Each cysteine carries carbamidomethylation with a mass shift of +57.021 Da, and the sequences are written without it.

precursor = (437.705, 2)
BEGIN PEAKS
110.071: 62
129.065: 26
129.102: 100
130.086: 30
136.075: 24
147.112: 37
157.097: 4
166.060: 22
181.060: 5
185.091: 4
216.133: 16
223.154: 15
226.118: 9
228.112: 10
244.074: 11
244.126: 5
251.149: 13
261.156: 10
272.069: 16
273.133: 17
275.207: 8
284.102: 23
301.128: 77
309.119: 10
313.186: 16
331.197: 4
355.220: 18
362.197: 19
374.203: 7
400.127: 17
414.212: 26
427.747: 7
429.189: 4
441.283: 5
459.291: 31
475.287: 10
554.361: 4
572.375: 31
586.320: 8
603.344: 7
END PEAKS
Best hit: [Glu->pyro-Glu]-ECQLTNK - fairly high, 90%
Molecular formula: C35H59N11O13S; Calculated monoisotopic mass: 873.4015 Da; Intensity explained: 33%; Taxon: Homo sapiens; Residues the ladder does not order: E1-C2, L4-T5
Fragment matches: 129.102 [y1-H2O+], 147.112 [y1+], 130.086 [y1-NH3+], 400.127 [b3+], 272.069 [b2+], 244.074 [a2+], 261.156 [y2+], 475.287 [y4+], 586.320 [y5-NH3+], 603.344 [y5+], 244.126 [y2-NH3+], 429.189 [p-NH3++]

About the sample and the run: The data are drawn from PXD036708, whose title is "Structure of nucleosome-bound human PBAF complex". Sample species: Homo sapiens. Sample details: strain: Expi293F; material: purified recombinant PBAF complex bound to acetylated nucleosome; treatment: DSS cross-linking with ADP-BeF3. Protein digestion was performed with trypsin. The fragmentation method was HCD, and the measurements were made on Q Exactive.